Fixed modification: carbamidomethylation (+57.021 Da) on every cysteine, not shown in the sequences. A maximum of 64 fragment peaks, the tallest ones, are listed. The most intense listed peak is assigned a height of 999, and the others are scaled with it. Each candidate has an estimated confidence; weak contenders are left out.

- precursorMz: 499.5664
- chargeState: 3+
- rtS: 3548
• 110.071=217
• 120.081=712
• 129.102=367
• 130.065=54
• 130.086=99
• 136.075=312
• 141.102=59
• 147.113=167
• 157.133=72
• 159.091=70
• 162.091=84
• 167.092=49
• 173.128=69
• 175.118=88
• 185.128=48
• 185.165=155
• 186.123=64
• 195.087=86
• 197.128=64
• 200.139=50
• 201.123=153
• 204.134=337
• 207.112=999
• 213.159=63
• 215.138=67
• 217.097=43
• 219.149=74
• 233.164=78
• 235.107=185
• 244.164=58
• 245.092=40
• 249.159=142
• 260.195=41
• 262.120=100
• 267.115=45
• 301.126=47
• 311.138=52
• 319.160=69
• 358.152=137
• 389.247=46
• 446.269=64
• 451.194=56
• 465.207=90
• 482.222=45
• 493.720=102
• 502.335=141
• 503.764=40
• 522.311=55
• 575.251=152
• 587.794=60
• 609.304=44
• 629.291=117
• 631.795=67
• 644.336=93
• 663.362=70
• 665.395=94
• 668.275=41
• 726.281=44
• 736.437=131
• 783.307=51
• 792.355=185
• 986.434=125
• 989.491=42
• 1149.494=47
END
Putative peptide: SFIYGHYFYDGK
Posterior probability: 99%
PTMs: none
Theoretical neutral mass: 1495.6772 Da
Precursor mass error: +0.1 ppm
Share of listed intensity explained: 64%
Cleavages seen: 10 of 11
From protein: Uncharacterized protein (100115174, A0A7M7LL76)
Position in protein: 225-236
Observed mass: 1495.677 Da
Stretches of unproven order: S1-F2
Assignments:
- imm H, 110.071
- imm F, 120.081
- y_1-H2O, 129.102
- y_1-NH3, 130.086
- imm Y, 136.075
- y_1, 147.113
- internal GH-CO, 167.092
- y_2-H2O, 186.123
- internal GH, 195.087
- y_2, 204.134
- a_2, 207.112
- b_2-H2O, 217.097
- b_2, 235.107
- internal HY, 301.126
- internal YF, 311.138
- y_3, 319.160
- internal YGH, 358.152
- y_7^2, 465.207
- y_4, 482.222
- y_8^2, 493.720
- y_9^2, 575.251
- y_5, 629.291
- y_10^2, 631.795
- y_6, 792.355
- y_8, 986.434
- y_9, 1149.494
Another precursor seems to contribute: FNAYITLR (2+), giving y_1 175.118, b_2 262.120, y_3 389.247, y_4 502.335, b_5 609.304, y_5 665.395, y_6 736.437

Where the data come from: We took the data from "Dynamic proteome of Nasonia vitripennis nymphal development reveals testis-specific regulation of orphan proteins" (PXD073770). Organism of origin: Nasonia vitripennis. For digestion, trypsin was used. Acquisition was done on Q Exactive HF.